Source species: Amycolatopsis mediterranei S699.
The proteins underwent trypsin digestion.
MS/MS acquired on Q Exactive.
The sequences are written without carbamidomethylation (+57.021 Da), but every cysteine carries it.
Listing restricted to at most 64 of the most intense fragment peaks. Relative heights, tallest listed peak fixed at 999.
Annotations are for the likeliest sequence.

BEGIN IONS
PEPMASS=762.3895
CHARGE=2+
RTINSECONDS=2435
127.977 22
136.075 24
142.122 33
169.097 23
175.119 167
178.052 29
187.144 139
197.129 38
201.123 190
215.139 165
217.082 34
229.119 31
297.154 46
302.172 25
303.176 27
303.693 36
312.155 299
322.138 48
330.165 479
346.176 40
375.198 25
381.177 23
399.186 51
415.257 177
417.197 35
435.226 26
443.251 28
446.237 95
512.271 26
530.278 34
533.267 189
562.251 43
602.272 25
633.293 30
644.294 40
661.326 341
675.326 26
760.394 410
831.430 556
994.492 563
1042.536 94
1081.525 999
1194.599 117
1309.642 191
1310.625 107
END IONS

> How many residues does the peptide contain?
Peptide length = 14 residues.

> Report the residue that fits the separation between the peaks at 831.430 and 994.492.
Gap of 163.062 observed, consistent with residue mass 163.063 for tyrosine (Y).

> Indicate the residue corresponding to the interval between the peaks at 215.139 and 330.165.
The gap amounts to 115.026; the matching residue is aspartate (D) at residue mass 115.027.

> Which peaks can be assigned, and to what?
y1 +R at 175.119, y3 +AE at 375.198, y4 +A at 446.237, y5 +S at 533.267, y6 +Q at 661.326, y7 +V at 760.394, y8 +A at 831.430, y9 +Y at 994.492, y10 +S at 1081.525, y11 +I at 1194.599, y12 +D at 1309.642, b2 +LT at 215.139, b3 +D at 330.165, b4 +I at 443.251, b5 +S at 530.278, y6-NH3 at 644.294, b2-H2O at 197.129, b3-H2O at 312.155, b5-H2O at 512.271, a2 at 187.144, a3 at 302.172, a4 at 415.257, internal IS at 201.123, internal TD at 217.082, internal DI at 229.119, internal SYA at 322.138, internal TDIS at 417.197, internal ISYA at 435.226, immonium Y at 136.075

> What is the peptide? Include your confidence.
#1 LTDISYAVQSAAER (very strong, 99%)

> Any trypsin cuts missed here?
The peptide contains none.

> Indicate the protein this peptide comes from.
Methionine aminopeptidase (map, A0A9R0U650), residues 144 to 157.